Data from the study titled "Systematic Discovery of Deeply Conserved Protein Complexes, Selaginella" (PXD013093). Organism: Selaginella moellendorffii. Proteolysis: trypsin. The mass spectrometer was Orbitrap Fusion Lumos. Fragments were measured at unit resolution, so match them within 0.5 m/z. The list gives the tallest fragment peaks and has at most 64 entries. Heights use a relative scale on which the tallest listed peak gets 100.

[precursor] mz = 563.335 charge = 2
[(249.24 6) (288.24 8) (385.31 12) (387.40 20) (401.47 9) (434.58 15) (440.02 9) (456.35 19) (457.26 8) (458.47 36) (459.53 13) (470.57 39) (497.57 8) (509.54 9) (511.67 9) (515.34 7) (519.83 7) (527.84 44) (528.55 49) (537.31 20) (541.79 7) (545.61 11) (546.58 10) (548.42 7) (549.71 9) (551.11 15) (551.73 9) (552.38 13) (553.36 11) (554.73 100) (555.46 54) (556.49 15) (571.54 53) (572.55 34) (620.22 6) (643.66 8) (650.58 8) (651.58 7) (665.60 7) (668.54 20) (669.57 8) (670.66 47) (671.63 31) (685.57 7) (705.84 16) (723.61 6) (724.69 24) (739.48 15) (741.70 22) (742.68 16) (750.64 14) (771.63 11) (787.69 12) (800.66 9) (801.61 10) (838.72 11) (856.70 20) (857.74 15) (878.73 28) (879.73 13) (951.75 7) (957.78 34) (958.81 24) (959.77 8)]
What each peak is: y2 at 288.24, y3 at 387.40, y4 at 458.47, y5 at 571.54, y6 at 670.66, y7 at 741.70, y8 at 856.70, y9 at 957.78, y10^2+ at 527.84, b4 at 385.31, b5 at 456.35, b6 at 555.46, b7 at 668.54, b8 at 739.48, b10 at 951.75, y7-H2O at 723.61, b7-H2O at 650.58, b9 or y8-H2O at 838.72, precursor-H2O^2+ at 554.73, y4 isotope at 459.53, b6 isotope at 556.49, b7 isotope at 669.57, y9 isotope at 958.81
Candidate sequences:
1) APTDAVLAVIR: near certain, 99%
Theoretical neutral mass: 1124.6554 Da
Intensity explained: 51%
Backbone bonds with an ion: 10 of 10
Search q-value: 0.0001
Protein: PI31 proteasome regulator N-terminal domain-containing protein (SELMODRAFT_411372, D8RHF4)
Organism: Selaginella moellendorffii
Order not shown by the fragments: none